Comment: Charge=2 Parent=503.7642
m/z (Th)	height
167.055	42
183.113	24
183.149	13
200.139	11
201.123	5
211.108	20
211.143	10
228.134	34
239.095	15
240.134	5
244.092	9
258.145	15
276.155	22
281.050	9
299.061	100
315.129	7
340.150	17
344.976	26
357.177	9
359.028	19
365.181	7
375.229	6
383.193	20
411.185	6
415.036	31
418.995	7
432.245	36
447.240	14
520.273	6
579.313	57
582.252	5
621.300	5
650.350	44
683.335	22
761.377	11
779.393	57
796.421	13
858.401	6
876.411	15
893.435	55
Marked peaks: [(276.155, "y2"), (432.245, "y4"), (579.313, "y5"), (650.350, "y6"), (779.393, "y7"), (893.435, "y8"), (228.134, "b2"), (357.177, "b3"), (258.145, "y2-18"), (761.377, "y7-18"), (876.411, "y8-17"), (211.108, "b2-17"), (340.150, "b3-17"), (411.185, "b4-17"), (200.139, "a2"), (244.092, "internal NE"), (315.129, "internal NEA")]
Ranking:
  LNEAFGVEK (secure, 99%)
Molecular formula: C45H71N11O15
Calculated mass: 1005.5131 Da
Explained intensity: 51%
Bonds covered: 6 of 8
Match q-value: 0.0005
From protein: Glyceraldehyde-3-phosphate dehydrogenase (gap, O67161)
Organism: Aquifex aeolicus

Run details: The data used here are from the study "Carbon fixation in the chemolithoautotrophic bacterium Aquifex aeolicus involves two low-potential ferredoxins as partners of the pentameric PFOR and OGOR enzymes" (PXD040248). The sample was obtained from Aquifex aeolicus. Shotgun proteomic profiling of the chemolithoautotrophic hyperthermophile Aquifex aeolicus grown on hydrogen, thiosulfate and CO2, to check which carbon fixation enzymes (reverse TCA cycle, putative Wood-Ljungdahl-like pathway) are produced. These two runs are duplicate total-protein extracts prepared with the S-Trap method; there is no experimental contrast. Experimental condition: strain: VF5; material: cells; medium: SME mineral medium with thiosulfate under H2/CO2; time: late exponential phase; extract: total protein extract (5% SDS), S-Trap digestion. Enzyme used for proteolysis: trypsin. MS instrument: Q Exactive | fragmentation: HCD.